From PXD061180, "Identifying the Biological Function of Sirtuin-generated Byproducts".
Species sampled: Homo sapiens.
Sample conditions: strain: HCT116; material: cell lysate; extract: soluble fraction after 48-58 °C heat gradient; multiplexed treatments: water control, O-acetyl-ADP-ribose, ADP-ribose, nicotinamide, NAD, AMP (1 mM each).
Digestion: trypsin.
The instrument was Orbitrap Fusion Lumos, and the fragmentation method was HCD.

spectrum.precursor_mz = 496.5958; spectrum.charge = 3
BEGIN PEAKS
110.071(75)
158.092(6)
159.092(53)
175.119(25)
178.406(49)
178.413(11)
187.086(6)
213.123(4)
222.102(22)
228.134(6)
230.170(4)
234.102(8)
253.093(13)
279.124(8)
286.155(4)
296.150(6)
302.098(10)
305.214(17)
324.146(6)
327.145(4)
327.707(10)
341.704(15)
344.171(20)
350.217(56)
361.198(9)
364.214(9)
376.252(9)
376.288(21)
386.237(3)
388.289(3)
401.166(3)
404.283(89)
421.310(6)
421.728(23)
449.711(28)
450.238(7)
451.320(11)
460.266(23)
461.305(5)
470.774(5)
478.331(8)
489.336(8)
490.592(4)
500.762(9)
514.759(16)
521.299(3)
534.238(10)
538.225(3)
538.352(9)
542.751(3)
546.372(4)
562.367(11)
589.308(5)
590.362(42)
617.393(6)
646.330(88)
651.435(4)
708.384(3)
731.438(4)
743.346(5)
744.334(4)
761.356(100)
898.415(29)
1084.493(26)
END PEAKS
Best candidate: (+304.21)-VWHDGEVWR (confidence 0.99)
Modified residues: a TMTpro tag on the N-terminus; Molecular formula: C63[13C]7H99N17[15N]2O17; Calculated monoisotopic mass: 1486.7642 Da; Error: +0.9 ppm; Bond coverage: 8 of 8; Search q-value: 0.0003; Protein: Tripeptidyl-peptidase 2 (TPP2, P29144); Location: 199-207; Taxon: Homo sapiens; Order not shown by the fragments: none
Fragment matches:
BEGIN PEAKS
110.071(75) immonium H
158.092(6) y1-NH3
159.092(53) immonium W
175.119(25) y1
178.406(49) n/a
178.413(11) n/a
187.086(6) n/a
213.123(4) n/a
222.102(22) n/a
228.134(6) n/a
230.170(4) n/a
234.102(8) n/a
253.093(13) internal-HD
279.124(8) n/a
286.155(4) y4-H2O 2+
296.150(6) internal-WH-CO
302.098(10) internal-DGE
305.214(17) tag ion
324.146(6) internal-WH
327.145(4) n/a
327.707(10) n/a
341.704(15) n/a
344.171(20) y2-NH3
350.217(56) n/a
361.198(9) y2
364.214(9) b3 2+
376.252(9) n/a
376.288(21) a1
386.237(3) n/a
388.289(3) n/a
401.166(3) internal-DGEV
404.283(89) b1
421.310(6) n/a
421.728(23) b4 2+
449.711(28) y7 2+
450.238(7) b5 2+
451.320(11) n/a
460.266(23) y3
461.305(5) n/a
470.774(5) n/a
478.331(8) n/a
489.336(8) n/a
490.592(4) parent-H2O 3+
500.762(9) n/a
514.759(16) b6 2+
521.299(3) n/a
534.238(10) y8-NH3 2+
538.225(3) n/a
538.352(9) n/a
542.751(3) y8 2+
546.372(4) n/a
562.367(11) a2
589.308(5) y4
590.362(42) b2
617.393(6) n/a
646.330(88) y5
651.435(4) n/a
708.384(3) n/a
731.438(4) n/a
743.346(5) y6-H2O
744.334(4) y6-NH3
761.356(100) y6
898.415(29) y7
1084.493(26) y8
END PEAKS